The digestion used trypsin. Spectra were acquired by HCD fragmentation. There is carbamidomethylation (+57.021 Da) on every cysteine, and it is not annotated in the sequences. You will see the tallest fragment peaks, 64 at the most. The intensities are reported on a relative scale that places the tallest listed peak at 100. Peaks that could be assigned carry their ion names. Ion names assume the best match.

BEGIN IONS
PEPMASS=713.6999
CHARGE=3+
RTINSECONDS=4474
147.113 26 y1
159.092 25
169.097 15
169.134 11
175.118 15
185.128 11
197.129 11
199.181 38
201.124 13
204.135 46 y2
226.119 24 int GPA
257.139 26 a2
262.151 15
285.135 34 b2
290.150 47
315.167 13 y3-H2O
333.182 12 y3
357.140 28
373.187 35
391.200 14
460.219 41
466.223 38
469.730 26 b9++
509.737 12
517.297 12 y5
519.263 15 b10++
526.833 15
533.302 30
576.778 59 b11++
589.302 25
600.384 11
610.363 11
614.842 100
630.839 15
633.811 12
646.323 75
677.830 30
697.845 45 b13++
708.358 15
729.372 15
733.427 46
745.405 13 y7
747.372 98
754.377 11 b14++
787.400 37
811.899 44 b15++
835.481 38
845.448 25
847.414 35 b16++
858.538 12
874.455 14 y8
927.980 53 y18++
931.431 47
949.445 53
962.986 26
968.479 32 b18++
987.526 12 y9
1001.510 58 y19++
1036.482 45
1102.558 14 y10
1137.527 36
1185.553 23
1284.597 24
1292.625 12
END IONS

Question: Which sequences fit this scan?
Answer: HFNGRGPATVDLELDALEGK
Conf.: high, 99%

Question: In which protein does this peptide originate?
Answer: Zinc finger and BTB domain-containing protein 10 (ZBTB10, Q96DT7), residues 152 to 171.